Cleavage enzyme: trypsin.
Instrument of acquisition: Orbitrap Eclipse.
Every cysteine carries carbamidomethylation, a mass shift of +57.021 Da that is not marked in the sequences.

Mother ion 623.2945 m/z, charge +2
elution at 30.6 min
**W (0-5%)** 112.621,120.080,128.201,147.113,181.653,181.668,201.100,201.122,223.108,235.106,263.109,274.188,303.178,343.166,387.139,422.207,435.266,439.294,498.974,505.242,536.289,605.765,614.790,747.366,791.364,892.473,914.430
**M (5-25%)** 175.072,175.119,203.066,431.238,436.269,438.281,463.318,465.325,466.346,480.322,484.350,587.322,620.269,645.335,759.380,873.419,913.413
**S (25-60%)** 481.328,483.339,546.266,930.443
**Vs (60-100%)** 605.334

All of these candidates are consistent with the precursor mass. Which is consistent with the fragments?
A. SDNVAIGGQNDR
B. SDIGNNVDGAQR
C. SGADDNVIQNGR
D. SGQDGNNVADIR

B, SDIGNNVDGAQR.

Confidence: high
Fragment matches: 175.072 -> a2, 175.119 -> y1, 203.066 -> b2, 303.178 -> y2, 431.238 -> y4, 546.266 -> y5, 614.790 -> precursor-NH3^2, 645.335 -> y6, 759.380 -> y7, 873.419 -> y8, 913.413 -> y9-NH3, 930.443 -> y9